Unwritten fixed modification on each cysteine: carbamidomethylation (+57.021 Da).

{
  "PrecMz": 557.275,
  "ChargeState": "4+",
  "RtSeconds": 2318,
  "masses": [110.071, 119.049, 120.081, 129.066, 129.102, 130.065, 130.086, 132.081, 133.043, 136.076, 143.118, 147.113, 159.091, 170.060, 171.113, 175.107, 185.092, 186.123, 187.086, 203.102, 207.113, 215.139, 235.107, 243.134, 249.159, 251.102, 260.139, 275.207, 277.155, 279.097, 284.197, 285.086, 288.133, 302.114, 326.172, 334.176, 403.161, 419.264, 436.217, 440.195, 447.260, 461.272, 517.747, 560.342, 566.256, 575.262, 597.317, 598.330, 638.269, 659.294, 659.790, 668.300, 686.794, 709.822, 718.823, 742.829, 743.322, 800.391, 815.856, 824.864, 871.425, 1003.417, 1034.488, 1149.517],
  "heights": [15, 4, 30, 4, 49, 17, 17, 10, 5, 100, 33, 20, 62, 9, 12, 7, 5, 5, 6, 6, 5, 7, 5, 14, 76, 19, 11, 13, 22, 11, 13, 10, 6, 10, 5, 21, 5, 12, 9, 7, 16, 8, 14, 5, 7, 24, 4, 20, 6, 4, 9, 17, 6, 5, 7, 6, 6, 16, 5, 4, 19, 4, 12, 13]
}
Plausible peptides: {"YIGIIETTWDYASDHGEKK": "confident"}
Mods: none
Chemical formula: C101H148N24O33
Calculated mass: 2225.0641 Da
Backbone bonds with an ion: 14 of 18
Precursor neutral mass: 2225.071 Da
Stretches of unproven order: Y1-I2, E6-T7, S13-D14, G16-E17
Ion assignments: [(110.07, "immonium H"), (129.10, "y1-H2O"), (130.09, "y1-NH3"), (136.08, "immonium Y"), (143.12, "internal IG-CO"), (147.11, "y1"), (159.09, "immonium W"), (171.11, "internal IG"), (175.11, "internal TT-CO"), (185.09, "internal TT-H2O"), (203.10, "internal TT"), (207.11, "internal YA-CO"), (215.14, "internal IE-CO"), (235.11, "internal YA"), (243.13, "internal IE"), (249.16, "a2"), (251.10, "internal DY-CO"), (260.14, "internal TW-CO"), (275.21, "y2"), (277.16, "b2"), (279.10, "internal DY"), (284.20, "internal IGI"), (288.13, "internal TW"), (302.11, "internal WD"), (334.18, "b3"), (403.16, "internal TWD"), (419.26, "a4"), (436.22, "y8^2"), (447.26, "b4"), (461.27, "y4"), (517.75, "y9^2"), (560.34, "b5"), (566.26, "y10-H2O^2"), (575.26, "y10^2"), (598.33, "y5"), (659.29, "y11-H2O^2"), (659.79, "y11-NH3^2"), (668.30, "y11^2"), (709.82, "y12-H2O^2"), (718.82, "y12^2"), (800.39, "y7"), (824.86, "y14-H2O^2"), (871.43, "y8"), (1034.49, "y9"), (1149.52, "y10")]

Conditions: The sample under study is from Homo sapiens. Fragmentation: HCD.